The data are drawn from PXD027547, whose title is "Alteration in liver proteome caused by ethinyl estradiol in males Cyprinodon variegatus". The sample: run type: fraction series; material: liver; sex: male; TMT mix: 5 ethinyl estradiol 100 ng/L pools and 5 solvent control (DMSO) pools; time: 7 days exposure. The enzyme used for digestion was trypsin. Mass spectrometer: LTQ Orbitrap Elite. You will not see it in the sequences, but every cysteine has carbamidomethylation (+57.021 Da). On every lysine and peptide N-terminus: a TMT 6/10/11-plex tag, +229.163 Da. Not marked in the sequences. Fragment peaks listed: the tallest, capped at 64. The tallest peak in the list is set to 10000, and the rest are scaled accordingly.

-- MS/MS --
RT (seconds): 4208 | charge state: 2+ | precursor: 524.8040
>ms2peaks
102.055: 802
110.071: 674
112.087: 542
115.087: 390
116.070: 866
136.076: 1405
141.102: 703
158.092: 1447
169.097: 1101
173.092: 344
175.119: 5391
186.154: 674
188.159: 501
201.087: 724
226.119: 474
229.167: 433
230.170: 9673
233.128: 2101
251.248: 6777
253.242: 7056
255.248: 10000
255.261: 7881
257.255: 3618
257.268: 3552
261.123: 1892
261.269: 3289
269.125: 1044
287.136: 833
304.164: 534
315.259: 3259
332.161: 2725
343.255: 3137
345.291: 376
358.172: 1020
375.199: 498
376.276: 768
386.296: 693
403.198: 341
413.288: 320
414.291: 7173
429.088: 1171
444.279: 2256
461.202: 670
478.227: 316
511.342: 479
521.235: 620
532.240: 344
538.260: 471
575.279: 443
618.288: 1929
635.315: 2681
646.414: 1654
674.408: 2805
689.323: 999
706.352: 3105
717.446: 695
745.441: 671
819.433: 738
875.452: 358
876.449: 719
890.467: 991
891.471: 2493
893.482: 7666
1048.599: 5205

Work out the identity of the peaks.
175.119 y1, 304.164 y2, 375.199 y3, 538.260 y4, 635.315 y5, 706.352 y6, 343.255 b1, 414.291 b2, 511.342 b3, 674.408 b4, 745.441 b5, 158.092 y1-NH3, 287.136 y2-NH3, 358.172 y3-NH3, 521.235 y4-NH3, 261.123 y4-NH3²⁺, 618.288 y5-NH3, 689.323 y6-NH3, 315.259 a1, 386.296 a2, 646.414 a4, 717.446 a5, 1048.599 prec, 332.161 int APY, 403.198 int APYA, 461.202 int PYAE, 102.055 imm. E, 112.087 imm. R-NH3, 136.076 imm. Y, 230.170 tag ion

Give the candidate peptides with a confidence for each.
{"IAPYAER": "99%"}

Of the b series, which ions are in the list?
b1, b2, b3, b4 and b5.